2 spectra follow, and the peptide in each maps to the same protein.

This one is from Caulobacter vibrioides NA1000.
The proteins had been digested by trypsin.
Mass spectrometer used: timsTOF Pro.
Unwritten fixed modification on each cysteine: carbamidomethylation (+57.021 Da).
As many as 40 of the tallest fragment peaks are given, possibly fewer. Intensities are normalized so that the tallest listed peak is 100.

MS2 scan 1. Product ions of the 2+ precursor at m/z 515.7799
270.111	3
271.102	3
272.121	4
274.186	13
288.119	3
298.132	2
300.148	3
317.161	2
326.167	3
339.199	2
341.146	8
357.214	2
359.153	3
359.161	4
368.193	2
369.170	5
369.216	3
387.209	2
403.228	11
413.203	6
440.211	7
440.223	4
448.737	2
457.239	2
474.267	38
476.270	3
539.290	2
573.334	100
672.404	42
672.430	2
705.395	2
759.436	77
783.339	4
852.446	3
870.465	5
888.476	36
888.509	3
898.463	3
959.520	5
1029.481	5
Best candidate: AAESVVAEVR - firm, 99%
Matched peaks: y2 +VR = 274.186, y3 +E = 403.228, y4 +A = 474.267, y5 +V = 573.334, y6 +V = 672.404, y7 +S = 759.436, y8 +E = 888.476, y9 +A = 959.520, b3 +AAE = 272.121, b4 +S = 359.153, y4-NH3 = 457.239, y8-H2O = 870.465, b4-H2O = 341.146, b5-H2O = 440.211, internal-AES = 288.119, internal-SVVA = 357.214

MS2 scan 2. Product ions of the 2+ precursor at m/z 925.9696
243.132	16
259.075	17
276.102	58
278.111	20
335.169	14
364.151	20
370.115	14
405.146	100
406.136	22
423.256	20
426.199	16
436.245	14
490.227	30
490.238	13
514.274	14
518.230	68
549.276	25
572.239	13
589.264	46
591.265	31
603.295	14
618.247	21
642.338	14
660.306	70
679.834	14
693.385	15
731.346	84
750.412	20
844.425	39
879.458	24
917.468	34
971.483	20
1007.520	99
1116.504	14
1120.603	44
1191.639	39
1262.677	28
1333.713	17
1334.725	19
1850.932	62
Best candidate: M[Oxidation]QEIAAAIQEGAQAYLK - firm, 99%
Matched peaks: y3 +YLK = 423.256, y6 +AQA = 693.385, y7 +G = 750.412, y8 +E = 879.458, y9 +Q = 1007.520, y10 +I = 1120.603, y11 +A = 1191.639, y12 +A = 1262.677, y13 +A = 1333.713, b2 +M[Oxidation]Q = 276.102, b3 +E = 405.146, b4 +I = 518.230, b5 +A = 589.264, b6 +A = 660.306, b7 +A = 731.346, b8 +I = 844.425, b2-NH3 = 259.075, b5-NH3 = 572.239, p-NH3^2+ = 917.468, p = 1850.932, internal-EI = 243.132, y13 M+1 = 1334.725

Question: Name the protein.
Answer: K(+)-insensitive pyrophosphate-energized proton pump (hppA, Q9A8J0).

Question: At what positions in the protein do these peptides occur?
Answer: MQEIAAAIQEGAQAYLK (36-52), AAESVVAEVR (545-554).

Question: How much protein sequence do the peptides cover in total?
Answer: A total of 27 of 712 residues (4%).